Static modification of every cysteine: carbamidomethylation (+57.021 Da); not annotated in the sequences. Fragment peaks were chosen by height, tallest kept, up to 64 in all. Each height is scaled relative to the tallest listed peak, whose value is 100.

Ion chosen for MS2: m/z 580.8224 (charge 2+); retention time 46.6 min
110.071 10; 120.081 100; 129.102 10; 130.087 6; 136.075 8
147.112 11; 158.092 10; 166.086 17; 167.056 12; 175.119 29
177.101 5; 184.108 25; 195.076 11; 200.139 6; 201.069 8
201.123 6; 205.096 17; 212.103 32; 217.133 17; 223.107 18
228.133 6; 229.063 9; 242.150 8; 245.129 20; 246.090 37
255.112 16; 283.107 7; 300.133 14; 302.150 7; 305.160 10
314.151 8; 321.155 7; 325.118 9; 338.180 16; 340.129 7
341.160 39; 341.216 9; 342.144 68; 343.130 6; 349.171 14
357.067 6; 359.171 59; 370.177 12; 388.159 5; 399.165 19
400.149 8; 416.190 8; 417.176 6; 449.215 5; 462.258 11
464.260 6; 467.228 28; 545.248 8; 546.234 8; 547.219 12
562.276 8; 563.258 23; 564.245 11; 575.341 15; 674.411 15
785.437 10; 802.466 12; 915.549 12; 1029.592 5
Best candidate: MNIQVLLSDK
Match probability: 99%
Mods: none | Intensity explained: 35% | Bonds covered: 8 of 9 | Neutral mass: 1159.630 Da | Order not shown by the fragments: S8-D9
Annotated peaks: 342.144: b3-NH3 | 359.171: b3 | 341.160: b3-H2O | 246.090: b2 | 674.411: y6 | 575.341: y5 | 349.171: y3 | 802.466: y7 | 915.549: y8 | 462.258: y4 | 147.112: y1 | 785.437: y7-NH3 | 129.102: y1-H2O | 229.063: b2-NH3 | 341.216: internal IQV | 130.087: y1-NH3 | 1029.592: y9

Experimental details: Cleavage enzyme: trypsin. Precursors were fragmented using HCD; instrument: Q Exactive.